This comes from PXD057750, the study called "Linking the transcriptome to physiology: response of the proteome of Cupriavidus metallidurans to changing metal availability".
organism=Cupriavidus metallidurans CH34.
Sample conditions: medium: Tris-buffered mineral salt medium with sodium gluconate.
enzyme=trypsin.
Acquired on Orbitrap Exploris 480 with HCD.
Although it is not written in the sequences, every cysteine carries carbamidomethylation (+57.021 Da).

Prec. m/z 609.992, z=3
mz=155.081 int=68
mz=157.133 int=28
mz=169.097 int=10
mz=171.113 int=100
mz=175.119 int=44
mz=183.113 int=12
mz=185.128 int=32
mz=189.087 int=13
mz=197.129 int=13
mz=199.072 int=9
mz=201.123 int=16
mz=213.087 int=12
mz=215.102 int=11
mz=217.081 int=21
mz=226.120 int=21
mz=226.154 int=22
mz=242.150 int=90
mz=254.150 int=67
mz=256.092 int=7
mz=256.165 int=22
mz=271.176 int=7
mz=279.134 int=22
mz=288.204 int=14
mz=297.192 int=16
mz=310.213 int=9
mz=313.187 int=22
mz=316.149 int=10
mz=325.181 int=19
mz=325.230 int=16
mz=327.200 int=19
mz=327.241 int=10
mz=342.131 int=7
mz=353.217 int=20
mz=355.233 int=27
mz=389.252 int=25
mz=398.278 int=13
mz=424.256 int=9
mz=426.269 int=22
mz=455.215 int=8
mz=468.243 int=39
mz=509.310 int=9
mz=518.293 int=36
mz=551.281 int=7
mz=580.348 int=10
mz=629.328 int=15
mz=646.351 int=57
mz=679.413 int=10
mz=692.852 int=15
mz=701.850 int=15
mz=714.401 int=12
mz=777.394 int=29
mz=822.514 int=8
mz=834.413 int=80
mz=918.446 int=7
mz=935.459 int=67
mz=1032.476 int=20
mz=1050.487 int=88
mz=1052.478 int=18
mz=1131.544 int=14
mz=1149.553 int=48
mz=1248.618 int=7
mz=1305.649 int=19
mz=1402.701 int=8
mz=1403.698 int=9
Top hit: AVALAPGVVDTGMQETIR, very strong, 99%
Modified residues: none
Matched intensity: 82%
Backbone bonds with an ion: 16 of 17
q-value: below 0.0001
Protein: Short-chain alcohol dehydrogenases SDR (Rmet_1035, Q1LPK5)
Location: 190-207
Taxon: Cupriavidus metallidurans
Order not fixed by the main ion series: A1-V2
Annotation: 171.113 (b2) | 242.150 (b3) | 1050.487 (y9) | 834.413 (y7) | 155.081 (PG internal) | 935.459 (y8) | 254.150 (PGV internal) | 646.351 (y5) | 1149.553 (y10) | 175.119 (y1) | 468.243 (PGVVD internal) | 518.293 (y4) | 185.128 (AL internal) | 777.394 (y6) | 157.133 (AL-CO internal) | 355.233 (b4) | 389.252 (y3) | 426.269 (b5) | 256.165 (ALA internal) | 217.081 (DT internal) | 226.120 (APG internal) | 353.217 (ALAP internal) | 1032.476 (y9-H2O) | 1305.649 (y12) | 629.328 (y5-NH3) | 701.850 (y13++) | 692.852 (y13-H2O++) | 288.204 (y2) | 1131.544 (y10-H2O) | 398.278 (a5) | 189.087 (DT-CO internal) | 215.102 (VD internal) | 316.149 (VDT internal) | 327.241 (a4) | 679.413 (b8) | 580.348 (b7) | 169.097 (AP internal) | 199.072 (DT-H2O internal) | 1403.698 (y13 iso1) | 1402.701 (y13) | 271.176 (y2-NH3) | 1248.618 (y11) | 918.446 (y8-NH3)